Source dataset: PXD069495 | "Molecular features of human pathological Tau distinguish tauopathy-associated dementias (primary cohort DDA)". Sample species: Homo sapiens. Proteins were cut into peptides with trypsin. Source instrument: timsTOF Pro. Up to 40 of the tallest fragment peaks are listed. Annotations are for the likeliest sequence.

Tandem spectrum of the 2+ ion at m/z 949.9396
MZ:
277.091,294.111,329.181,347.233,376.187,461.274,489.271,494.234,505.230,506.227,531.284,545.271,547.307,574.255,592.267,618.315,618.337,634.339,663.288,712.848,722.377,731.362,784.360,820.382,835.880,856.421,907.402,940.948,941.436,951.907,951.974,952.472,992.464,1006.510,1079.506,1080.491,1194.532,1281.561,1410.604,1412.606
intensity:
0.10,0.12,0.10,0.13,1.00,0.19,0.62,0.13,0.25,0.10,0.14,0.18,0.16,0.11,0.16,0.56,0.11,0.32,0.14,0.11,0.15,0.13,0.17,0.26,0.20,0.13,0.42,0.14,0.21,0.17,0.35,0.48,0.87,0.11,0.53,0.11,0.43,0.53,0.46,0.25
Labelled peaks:
347.233 y3
376.187 b3
461.274 a4
489.271 b4
505.230 internal DFIE
547.307 y5
618.315 b5
634.339 y6
820.382 b7
835.880 y15^2+
907.402 b8
940.948 prec-H2O^2+
941.436 prec-NH3^2+
992.464 y9
1079.506 y10
1194.532 y11
1281.561 y12
1410.604 y13
Best candidate: LDFIESDSPC[Propionamide]SSEALSK - 99%
Mods: propionamide on C10
Calculated monoisotopic mass: 1897.8615 Da
Precursor error: +1.6 ppm
Cleavages seen: 10 of 16
From protein: Eukaryotic translation initiation factor 4 gamma 3 (EIF4G3, O43432)
Location: 1402-1418
Taxon: Homo sapiens